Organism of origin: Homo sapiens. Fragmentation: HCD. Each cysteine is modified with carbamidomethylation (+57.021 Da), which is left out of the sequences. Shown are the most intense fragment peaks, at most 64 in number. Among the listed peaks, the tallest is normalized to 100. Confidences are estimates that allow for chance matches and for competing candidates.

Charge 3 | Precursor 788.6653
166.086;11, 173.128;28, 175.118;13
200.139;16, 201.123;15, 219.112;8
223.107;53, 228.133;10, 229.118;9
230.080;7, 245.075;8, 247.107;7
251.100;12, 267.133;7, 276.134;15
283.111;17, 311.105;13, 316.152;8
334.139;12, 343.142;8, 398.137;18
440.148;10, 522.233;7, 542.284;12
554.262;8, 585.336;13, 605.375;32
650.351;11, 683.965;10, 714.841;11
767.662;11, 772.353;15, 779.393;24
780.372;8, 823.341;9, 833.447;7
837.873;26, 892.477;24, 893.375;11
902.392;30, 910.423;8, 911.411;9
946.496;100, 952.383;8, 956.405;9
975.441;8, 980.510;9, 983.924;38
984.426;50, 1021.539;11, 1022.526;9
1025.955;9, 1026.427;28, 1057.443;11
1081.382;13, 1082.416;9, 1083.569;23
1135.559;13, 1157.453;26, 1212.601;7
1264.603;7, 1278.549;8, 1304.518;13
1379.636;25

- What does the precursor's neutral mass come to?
  By the relation M = (m/z − 1.00728) × 3, M is 2362.974 Da.

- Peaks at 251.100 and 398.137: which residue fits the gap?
  The spacing of 147.037 matches methionine (M) with oxidation, whose residue mass is 147.035.

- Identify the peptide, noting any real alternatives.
  SYM(ox)YEMDDTEHPEDGIFIR [99%]

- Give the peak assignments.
  - y1, 175.118
- a2, 223.107
- int ED, 245.075
- b2, 251.100
- int YM(ox)-28, 283.111
- int YM(ox), 311.105
- b3-64, 334.139
- b3, 398.137
- int M(ox)YE, 440.148
- y9^2+, 542.284
- y5, 605.375
- y12^2+, 714.841
- y13^2+, 772.353
- y14^2+, 837.873
- y15^2+, 902.392
- y8, 946.496
- y16^2+, 983.924
- y16^2+ isotope, 984.426
- y17^2+, 1057.443
- y10, 1212.601